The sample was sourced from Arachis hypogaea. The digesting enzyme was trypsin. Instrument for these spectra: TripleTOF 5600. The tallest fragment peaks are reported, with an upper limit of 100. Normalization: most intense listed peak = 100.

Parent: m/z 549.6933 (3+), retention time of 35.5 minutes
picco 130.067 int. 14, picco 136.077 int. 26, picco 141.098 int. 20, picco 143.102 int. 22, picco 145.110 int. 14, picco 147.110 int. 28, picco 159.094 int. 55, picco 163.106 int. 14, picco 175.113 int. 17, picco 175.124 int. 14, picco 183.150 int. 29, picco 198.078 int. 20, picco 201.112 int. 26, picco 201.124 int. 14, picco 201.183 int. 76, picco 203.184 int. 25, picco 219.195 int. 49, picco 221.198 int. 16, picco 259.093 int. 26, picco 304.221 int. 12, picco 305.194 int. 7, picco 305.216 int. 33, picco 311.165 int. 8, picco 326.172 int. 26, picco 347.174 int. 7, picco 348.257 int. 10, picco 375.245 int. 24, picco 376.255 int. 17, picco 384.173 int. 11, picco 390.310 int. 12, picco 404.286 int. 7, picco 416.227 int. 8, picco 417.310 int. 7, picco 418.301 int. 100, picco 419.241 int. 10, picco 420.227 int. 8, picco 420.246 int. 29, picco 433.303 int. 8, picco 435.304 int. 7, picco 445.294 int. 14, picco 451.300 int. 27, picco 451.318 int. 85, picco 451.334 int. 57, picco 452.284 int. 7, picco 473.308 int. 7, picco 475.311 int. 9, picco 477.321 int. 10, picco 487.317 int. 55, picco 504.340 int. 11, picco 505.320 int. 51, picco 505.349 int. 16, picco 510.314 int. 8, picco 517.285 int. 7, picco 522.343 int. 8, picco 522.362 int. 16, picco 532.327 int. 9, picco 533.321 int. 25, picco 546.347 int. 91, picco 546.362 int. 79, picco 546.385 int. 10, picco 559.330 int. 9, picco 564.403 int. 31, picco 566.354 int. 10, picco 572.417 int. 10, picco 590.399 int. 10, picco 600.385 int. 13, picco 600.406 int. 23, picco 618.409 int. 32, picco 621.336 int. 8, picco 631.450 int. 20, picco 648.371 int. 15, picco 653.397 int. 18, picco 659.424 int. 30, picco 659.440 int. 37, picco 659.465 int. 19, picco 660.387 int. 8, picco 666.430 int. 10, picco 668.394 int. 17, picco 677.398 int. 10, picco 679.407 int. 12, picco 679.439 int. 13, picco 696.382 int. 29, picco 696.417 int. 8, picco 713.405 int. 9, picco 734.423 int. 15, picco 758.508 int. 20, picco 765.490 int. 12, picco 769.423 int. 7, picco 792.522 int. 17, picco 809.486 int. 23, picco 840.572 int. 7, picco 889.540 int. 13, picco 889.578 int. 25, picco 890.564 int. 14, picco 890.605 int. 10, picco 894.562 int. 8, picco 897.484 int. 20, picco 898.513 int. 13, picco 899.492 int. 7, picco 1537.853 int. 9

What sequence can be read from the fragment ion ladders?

The precursor appears at m/z 549.6933 with charge 3+; its neutral mass is 1646.058 Da.

y fragments, read from the C-terminus, starting with one water and one proton (19.018):
y1 451.318: +432.300 = K(+304.21)
y2 564.403: +113.085 = L/I
y3 679.439: +115.036 = D
y4 792.522: +113.083 = L/I
y5 889.578: +97.056 = P
Last y ion to MH+: 757.49 = a gap, left open

Take a proton (1.007) as the start and read the b series from the N-terminus:
b1 418.301: +417.294 = L/I with the terminal +304.21
b2 546.362: +128.061 = Q
b3 659.440: +113.078 = L/I
b4 758.508: +99.068 = V

The peptide in the match is (itraq8)-IQLVPIDLK(itraq8), at 1646.059 Da by calculation. The mass differences alone cannot distinguish L from I.

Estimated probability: 0.99
Annotation:
tag ion 305.216
PID internal 326.172
a1 390.310
b1 418.301
y5²⁺ 445.294
y1 451.318
b2 546.362
y2 564.403
a3 631.450
b3 659.440
y3 679.439
b4 758.508
y4 792.522
y5 889.578